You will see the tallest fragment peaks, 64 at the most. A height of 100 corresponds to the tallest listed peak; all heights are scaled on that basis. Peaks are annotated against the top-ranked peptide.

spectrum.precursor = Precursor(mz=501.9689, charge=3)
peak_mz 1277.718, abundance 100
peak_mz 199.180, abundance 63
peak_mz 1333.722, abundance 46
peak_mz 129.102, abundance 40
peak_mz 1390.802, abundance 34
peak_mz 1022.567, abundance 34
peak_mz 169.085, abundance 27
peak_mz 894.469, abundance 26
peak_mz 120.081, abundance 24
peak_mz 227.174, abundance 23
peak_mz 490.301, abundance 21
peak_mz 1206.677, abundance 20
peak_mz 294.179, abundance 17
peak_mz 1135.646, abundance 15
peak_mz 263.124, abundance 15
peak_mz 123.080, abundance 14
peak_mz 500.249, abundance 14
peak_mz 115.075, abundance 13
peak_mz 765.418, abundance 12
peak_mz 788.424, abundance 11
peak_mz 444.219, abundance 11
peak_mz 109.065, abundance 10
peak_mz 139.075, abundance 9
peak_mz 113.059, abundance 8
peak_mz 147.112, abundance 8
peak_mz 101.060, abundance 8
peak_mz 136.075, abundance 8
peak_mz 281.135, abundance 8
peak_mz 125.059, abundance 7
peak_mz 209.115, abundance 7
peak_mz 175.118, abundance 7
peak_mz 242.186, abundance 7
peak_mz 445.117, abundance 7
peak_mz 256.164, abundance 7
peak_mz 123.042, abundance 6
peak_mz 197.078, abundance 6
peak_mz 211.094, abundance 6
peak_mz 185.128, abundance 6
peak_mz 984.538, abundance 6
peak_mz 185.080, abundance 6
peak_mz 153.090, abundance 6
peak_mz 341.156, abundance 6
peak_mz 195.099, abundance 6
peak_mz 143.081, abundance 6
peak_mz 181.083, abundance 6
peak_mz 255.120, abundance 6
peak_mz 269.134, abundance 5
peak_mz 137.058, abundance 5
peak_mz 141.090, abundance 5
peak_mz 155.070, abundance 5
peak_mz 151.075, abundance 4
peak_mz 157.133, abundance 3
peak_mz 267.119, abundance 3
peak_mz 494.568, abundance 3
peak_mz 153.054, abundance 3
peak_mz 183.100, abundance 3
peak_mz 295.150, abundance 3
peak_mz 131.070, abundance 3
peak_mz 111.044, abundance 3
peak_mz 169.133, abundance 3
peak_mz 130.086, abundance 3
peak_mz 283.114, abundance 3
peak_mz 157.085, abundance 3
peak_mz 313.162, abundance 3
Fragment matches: 147.112 [y1 +K] | 294.179 [y2 +F] | 490.301 [y4 +PV] | 765.418 [y6 +FQ] | 894.469 [y7 +E] | 1022.567 [y8 +K] | 1135.646 [y9 +L] | 1206.677 [y10 +A] | 1277.718 [y11 +A] | 1390.802 [y12 +L] | 227.174 [b2 +LL] | 129.102 [y1-H2O] | 130.086 [y1-NH3] | 199.180 [a2] | 143.081 [int(AA)] | 157.133 [int(LA-CO)] | 185.128 [int(LA)] | 242.186 [int(LK)] | 256.164 [int(LAA)] | 120.081 [F immonium]
Best candidate: LLAALKEFQPVFK (secure)
Modified residues: none
Formula: C74H118N16O17
Mass error: -0.8 ppm
Explained intensity: 57%
Bond coverage: 10 of 12
Protein match: HEAT repeat-containing protein 3 (Heatr3, Q8BQM4)
Residues: 625-637
Taxon: Mus musculus
Precursor neutral mass: 1502.885 Da
Residues the ladder does not order: F8-Q9, P10-V11

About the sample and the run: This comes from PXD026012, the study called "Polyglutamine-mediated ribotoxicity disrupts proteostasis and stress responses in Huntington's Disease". Species listed for the study: Homo sapiens and Mus musculus. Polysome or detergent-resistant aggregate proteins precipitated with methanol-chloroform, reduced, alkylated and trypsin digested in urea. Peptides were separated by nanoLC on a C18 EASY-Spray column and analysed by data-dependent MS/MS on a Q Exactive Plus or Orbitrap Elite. Experimental condition: method: HCD, Orbitrap MS/MS peak list (MaxQuant). The protease used was trypsin. Processing: isotope clusters collapsed and converted to charge 1; other peaks left as measured.